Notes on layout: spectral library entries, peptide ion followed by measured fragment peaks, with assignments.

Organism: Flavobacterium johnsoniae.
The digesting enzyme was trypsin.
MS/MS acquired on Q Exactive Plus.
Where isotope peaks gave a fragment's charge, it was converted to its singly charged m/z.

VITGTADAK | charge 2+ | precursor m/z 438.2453
mz 86.097 intens 1000 <Imm-L/I>
mz 185.165 intens 932 <a2>
mz 663.331 intens 863 <y7>
mz 72.082 intens 401 <Imm-V>
mz 603.282 intens 194
mz 213.160 intens 186 <b2>
mz 218.150 intens 177 <y2>
mz 562.289 intens 138 <y6>
mz 488.256 intens 126
mz 129.102 intens 117 <y1-H2O>
mz 84.081 intens 108 <Imm-K-NH3>
mz 110.072 intens 92
mz 147.112 intens 90 <y1>
mz 159.076 intens 76 <internal TG>
mz 157.133 intens 70
mz 74.061 intens 68 <Imm-T>
mz 776.410 intens 67 <y8>
mz 446.186 intens 63
mz 428.175 intens 61
mz 417.223 intens 58
mz 130.087 intens 58 <y1-NH3>
mz 175.118 intens 55
mz 136.075 intens 54
mz 70.066 intens 52
mz 689.323 intens 43
mz 673.314 intens 43
mz 254.151 intens 41
mz 333.177 intens 39 <y3>
mz 185.128 intens 37
mz 131.082 intens 36 <internal TG-CO>
mz 97.829 intens 33
mz 178.053 intens 29
mz 646.315 intens 28
mz 505.264 intens 27 <y5>
mz 618.287 intens 24
mz 173.128 intens 24
mz 645.331 intens 22
mz 307.165 intens 22
mz 236.178 intens 22
mz 379.704 intens 22 <y8-H2O(2+)>
P(correct): 99%